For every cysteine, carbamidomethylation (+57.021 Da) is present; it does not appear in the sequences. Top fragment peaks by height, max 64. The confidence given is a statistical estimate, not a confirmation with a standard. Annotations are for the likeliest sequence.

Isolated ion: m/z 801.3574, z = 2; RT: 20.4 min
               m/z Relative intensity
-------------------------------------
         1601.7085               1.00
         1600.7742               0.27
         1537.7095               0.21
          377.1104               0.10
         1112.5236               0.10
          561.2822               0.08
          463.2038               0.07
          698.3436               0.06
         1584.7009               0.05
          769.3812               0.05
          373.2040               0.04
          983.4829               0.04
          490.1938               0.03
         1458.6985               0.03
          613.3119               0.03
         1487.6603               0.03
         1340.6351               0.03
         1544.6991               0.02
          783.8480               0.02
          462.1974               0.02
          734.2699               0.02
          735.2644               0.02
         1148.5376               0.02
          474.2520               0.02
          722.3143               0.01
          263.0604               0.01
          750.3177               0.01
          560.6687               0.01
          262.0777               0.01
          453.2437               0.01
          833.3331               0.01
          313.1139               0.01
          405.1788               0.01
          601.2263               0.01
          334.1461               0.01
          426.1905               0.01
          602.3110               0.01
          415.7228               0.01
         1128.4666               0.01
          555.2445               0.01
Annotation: prec at 1601.71, b4 at 377.11, y10 at 1112.52, y5 at 561.28, y6 at 698.34, y7 at 769.38, y3 at 373.20, y9 at 983.48, b5 at 490.19, y11++ at 613.31, y13 at 1487.66, y12 at 1340.64, y14 at 1544.70, a5 at 462.20, b7 at 734.27, y4 at 474.25, b8 at 833.33, b4-CH4SO at 313.11, b6-H2O at 601.23, b11 at 1128.47
Proposed sequence: GGM[Oxidation]DIEDVAHSTPEK
Assignment confidence: 99%
Calculated monoisotopic mass: 1600.7039 Da
Explained intensity: 67%
Backbone bonds with an ion: 12 of 14
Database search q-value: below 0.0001
Organism: Caulobacter vibrioides
Order taken from the database: P13-K15

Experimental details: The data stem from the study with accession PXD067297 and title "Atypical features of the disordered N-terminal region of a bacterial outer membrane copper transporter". Sample species: Caulobacter vibrioides NA1000. Experimental condition: strain: NA1000; medium: PYE. Digestion enzyme: trypsin. Instrument used: timsTOF Pro.